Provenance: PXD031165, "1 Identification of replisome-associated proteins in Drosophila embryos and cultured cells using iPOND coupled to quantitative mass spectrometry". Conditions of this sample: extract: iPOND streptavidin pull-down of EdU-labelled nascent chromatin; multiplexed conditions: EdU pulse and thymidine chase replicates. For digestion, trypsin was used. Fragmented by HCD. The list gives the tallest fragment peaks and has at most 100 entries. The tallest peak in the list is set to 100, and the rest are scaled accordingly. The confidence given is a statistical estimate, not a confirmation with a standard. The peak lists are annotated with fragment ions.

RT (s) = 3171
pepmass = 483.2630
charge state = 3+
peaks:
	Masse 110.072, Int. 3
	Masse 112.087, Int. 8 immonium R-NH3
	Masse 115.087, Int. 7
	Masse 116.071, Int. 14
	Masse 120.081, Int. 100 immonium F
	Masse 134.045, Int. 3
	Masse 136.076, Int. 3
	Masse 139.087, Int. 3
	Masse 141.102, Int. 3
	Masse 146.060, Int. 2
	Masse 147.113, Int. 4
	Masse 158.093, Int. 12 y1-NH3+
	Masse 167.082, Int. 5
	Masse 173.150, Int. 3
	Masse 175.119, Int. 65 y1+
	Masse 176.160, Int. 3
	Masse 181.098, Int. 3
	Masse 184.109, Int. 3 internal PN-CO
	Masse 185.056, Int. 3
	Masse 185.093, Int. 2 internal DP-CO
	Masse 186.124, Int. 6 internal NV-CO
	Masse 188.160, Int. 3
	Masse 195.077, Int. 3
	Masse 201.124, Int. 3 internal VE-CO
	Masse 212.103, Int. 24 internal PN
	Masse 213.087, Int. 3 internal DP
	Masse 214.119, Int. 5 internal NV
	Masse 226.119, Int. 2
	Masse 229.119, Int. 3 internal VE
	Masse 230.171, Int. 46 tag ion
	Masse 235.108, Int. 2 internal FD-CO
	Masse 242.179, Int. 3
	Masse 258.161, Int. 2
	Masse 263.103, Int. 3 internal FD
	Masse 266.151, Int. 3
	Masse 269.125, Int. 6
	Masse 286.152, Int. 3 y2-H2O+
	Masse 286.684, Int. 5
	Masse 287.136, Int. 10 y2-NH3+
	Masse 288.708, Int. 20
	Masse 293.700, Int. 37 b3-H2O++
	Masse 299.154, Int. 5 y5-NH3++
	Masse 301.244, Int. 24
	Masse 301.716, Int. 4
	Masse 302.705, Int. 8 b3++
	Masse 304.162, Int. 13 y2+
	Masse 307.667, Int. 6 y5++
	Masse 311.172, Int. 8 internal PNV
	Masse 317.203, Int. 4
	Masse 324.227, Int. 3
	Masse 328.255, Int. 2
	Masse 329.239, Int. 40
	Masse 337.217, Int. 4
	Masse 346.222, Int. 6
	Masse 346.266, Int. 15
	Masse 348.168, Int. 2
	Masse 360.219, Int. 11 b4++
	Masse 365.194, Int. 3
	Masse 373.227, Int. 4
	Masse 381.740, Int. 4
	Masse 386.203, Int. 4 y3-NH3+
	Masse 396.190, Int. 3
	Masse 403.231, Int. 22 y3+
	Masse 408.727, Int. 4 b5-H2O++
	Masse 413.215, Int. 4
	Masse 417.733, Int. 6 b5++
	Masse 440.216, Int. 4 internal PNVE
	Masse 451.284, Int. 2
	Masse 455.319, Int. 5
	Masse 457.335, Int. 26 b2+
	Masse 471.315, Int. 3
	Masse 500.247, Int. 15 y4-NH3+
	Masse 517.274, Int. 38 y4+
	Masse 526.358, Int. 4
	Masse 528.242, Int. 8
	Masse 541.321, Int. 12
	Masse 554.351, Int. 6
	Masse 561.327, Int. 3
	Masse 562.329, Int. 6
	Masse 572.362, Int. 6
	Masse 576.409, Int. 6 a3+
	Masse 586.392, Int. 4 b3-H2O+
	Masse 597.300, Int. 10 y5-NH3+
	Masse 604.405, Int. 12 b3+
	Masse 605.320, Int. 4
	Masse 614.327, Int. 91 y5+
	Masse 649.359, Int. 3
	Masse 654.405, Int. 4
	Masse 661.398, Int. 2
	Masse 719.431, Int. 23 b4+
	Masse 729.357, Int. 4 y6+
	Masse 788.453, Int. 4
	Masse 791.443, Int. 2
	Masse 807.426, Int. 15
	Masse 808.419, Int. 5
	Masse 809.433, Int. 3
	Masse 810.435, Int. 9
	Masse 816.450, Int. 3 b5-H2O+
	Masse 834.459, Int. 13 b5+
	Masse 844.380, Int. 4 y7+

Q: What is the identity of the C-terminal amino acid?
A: Arginine (R)

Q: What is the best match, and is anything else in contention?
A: VK[TMT6plex]FDDPNVER (prob. 99%)

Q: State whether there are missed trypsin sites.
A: 1, after K2.

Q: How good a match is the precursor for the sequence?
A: The m/z calculates to 483.2629, so the error is +0.1 ppm.

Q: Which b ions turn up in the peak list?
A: b2, b3, b4 and b5.

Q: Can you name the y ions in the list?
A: y1, y2, y3, y4, y5, y6 and y7.